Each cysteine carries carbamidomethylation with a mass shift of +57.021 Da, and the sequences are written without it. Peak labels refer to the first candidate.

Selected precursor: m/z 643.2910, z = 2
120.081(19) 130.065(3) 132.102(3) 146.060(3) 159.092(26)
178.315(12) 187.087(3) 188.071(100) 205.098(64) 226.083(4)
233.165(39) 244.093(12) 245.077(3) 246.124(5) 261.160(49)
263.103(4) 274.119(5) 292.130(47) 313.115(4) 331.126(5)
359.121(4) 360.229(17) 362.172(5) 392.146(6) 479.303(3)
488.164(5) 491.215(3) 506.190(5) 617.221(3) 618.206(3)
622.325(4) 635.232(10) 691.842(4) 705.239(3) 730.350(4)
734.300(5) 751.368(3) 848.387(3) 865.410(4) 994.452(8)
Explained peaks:
- y1 +W, 205.098
- y2 +S, 292.130
- b2 +FL, 261.160
- b3 +V, 360.229
- b5 +FD, 622.325
- b6 +E, 751.368
- b7 +N, 865.410
- b8 +E, 994.452
- y1-H2O, 187.087
- y2-H2O, 274.119
- b7-NH3, 848.387
- a2, 233.165
- internal EN-H2O, 226.083
- internal EN, 244.093
- internal DE, 245.077
- internal FD, 263.103
- internal NES-H2O, 313.115
- internal NES, 331.126
- internal DEN, 359.121
- internal VFD, 362.172
- internal FDE, 392.146
- internal DENE, 488.164
- internal VFDE, 491.215
- internal FDEN, 506.190
- immonium F, 120.081
- immonium W, 159.092
Best hit: FLVFDENESW
Chance of being right: 99%
PTMs: none
Calculated mass: 1284.5663 Da
Mass error: +0.9 ppm
Protein match: Ceruloplasmin (CP, P00450)
Protein positions: 920-929
Precursor neutral mass: 1284.567 Da
Order not fixed by the main ion series: F1-L2, F4-D5

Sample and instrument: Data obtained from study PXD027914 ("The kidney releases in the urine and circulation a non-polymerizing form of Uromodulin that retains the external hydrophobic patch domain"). The specimen is from Homo sapiens. Conditions of this sample: method: Orbitrap Fusion Lumos, chymotrypsin digest, EThcD. Digestion protease: chymotrypsin. Fragmentation was carried out by HCD.